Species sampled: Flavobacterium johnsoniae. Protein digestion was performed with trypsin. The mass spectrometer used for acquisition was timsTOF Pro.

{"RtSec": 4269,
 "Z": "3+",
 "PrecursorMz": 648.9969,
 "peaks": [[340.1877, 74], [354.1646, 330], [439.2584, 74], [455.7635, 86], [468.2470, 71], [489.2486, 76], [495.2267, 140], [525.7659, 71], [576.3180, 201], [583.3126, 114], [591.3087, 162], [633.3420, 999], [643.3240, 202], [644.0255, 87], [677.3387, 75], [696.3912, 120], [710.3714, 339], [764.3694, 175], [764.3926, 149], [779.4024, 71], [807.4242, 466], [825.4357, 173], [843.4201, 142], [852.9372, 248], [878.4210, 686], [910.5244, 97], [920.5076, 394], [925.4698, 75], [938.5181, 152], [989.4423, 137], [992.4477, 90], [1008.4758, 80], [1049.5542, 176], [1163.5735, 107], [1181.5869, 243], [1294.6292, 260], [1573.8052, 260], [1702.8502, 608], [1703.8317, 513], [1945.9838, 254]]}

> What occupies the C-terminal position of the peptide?
Lysine, symbol K.

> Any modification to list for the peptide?
No, there is none to report.

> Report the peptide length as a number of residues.
Number of residues: 17.

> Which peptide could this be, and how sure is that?
EIELKDPLENMGAQMVK (0.99)

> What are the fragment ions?
internal-PLE 340.1877 | b3-H2O 354.1646 | y9-H2O^2 495.2267 | b9-NH3^2 525.7659 | y5 576.3180 | b10^2 591.3087 | y6 633.3420 | precursor-NH3^3 643.3240 | b6-H2O 710.3714 | b7-H2O 807.4242 | b7 825.4357 | y15-NH3^2 843.4201 | y8 878.4210 | a8 910.5244 | b8-H2O 920.5076 | b8 938.5181 | b9-H2O 1049.5542 | b11-H2O 1294.6292 | y14 1573.8052 | y15 1702.8502

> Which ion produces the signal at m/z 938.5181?
m/z 938.5181 corresponds to b8, i.e. the first 8 residues (EIELKDPL), charge 1+.

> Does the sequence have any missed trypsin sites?
Cleavage did not occur after K5; the total is 1.

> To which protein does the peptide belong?
Chaperonin GroEL (groEL, A5FIV1), residues 58 to 74.